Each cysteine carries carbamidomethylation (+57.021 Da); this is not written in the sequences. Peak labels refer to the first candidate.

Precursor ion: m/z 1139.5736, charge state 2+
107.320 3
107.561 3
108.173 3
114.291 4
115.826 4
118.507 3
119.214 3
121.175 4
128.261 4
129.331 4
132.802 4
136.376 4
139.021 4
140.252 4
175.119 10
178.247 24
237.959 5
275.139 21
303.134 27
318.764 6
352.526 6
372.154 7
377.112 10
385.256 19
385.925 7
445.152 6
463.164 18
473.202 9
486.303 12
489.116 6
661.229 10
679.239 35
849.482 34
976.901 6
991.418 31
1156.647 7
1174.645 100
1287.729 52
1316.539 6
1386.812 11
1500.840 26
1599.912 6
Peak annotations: 175.119 y1 | 385.256 y3 | 486.303 y4 | 849.482 y7 | 1174.645 y10 | 1287.729 y11 | 1500.840 y13 | 1599.912 y14 | 303.134 b2 | 463.164 b3 | 679.239 b5 | 991.418 b8 | 445.152 b3-H2O | 661.229 b5-H2O | 275.139 a2 | 377.112 int. CTD
Match: [Delta:H(2)C(2)]-EFCTDVNVLPIDSIYTPIR
How sure: strong, 90%
Mods: an acetaldehyde adduct on the N-terminus
Monoisotopic mass: 2277.1351 Da
Mass error: -1.1 ppm
Share of listed intensity explained: 73%
Backbone bonds with an ion: 10 of 18
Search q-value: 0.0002
Protein: DNA-directed RNA polymerase subunit alpha (rpoA, A0A2G8I966)
Residues: 160-178
Protein's organism: Prevotella intermedia
Precursor neutral mass: 2277.133 Da
Stretches of unproven order: E1-F2, T4-D5, N7-V8, P10-D12, S13-Y15, P17-I18

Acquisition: Sample species: Prevotella intermedia ATCC 25611 = DSM 20706. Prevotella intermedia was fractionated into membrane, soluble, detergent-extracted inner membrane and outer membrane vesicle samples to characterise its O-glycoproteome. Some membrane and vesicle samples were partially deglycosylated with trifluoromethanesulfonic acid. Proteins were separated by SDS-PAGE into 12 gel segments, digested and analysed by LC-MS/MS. Recorded for this sample: strain: ATCC 25611. Enzyme used for proteolysis: trypsin. Note that the instrument was Orbitrap Fusion Lumos.